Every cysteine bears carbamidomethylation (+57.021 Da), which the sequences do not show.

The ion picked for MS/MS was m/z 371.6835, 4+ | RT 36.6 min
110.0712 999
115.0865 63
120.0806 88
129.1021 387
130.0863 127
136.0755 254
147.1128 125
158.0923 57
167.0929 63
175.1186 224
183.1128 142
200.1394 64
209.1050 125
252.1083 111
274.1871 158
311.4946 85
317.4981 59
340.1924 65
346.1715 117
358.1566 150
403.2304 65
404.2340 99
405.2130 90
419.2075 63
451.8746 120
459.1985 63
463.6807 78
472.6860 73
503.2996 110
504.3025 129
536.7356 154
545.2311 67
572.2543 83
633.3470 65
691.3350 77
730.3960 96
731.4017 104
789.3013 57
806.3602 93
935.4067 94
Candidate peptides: {"IQVAHEDSGREDK": "very high, 99%"}
Mods: none | Formula: C60H98N20O24 | Precursor mass error: -0.9 ppm | Share of listed intensity explained: 47% | Bonds covered: 6 of 12 | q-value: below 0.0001 | Protein match: Cullin-7 (Cul7, Q8VE73) | Residues: 1319-1331 | Organism: Mus musculus | Observed mass: 1482.705 Da
Annotated peaks: imm. H = 110.0712, y1-H2O = 129.1021, y1-NH3 = 130.0863, y1 = 147.1128, y6²⁺ = 346.1715, y9³⁺ = 358.1566, y8-H2O²⁺ = 459.1985, y9²⁺ = 536.7356, y10²⁺ = 572.2543, y6 = 691.3350, y7 = 806.3602, y8 = 935.4067

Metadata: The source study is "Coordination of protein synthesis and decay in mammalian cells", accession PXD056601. This sample is of Mus musculus origin. Digestion of the proteins employed trypsin. Peptides were fragmented with HCD and the spectra were recorded on Orbitrap Exploris 480.